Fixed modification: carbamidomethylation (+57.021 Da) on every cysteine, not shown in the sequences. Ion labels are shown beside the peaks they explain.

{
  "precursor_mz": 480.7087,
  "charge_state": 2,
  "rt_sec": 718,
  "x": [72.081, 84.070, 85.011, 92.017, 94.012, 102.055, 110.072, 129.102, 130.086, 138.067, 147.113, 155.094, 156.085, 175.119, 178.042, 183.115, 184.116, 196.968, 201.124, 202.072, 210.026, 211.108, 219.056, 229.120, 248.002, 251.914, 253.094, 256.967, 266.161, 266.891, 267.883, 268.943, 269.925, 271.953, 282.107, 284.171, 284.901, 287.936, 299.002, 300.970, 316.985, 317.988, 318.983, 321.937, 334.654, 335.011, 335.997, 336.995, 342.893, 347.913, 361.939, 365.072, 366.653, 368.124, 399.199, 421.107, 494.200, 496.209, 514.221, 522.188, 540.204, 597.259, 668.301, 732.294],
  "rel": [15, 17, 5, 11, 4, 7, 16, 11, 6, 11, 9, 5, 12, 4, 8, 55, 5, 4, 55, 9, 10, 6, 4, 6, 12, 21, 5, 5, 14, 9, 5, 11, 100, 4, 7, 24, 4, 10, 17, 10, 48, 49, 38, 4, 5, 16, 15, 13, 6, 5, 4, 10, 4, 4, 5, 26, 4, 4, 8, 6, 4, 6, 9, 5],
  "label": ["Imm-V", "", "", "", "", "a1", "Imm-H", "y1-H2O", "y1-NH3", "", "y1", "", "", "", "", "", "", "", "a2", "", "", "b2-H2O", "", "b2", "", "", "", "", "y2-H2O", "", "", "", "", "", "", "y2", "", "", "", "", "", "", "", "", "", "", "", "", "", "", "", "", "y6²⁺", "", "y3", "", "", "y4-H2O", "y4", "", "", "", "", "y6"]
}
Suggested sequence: EVSMDDHK
Match probability: 50%
Next best: EVAM[Oxidation]DDHK [25%]
Precursor neutral mass: 959.403 Da

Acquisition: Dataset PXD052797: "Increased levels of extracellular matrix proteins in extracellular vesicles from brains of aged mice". The sample is from Mus musculus. Hemibrains collagenase-digested, differential centrifugation, sucrose gradient ultracentrifugation (EV fraction 2); 5 µg protein SDS-PAGE, three gel fractions per lane, trypsin digestion; LC-MS/MS on Q Exactive HF-X; spectral counting. Experimental condition: strain: C57BL/6J; material: brain extracellular vesicles. Proteins were cut into peptides with trypsin.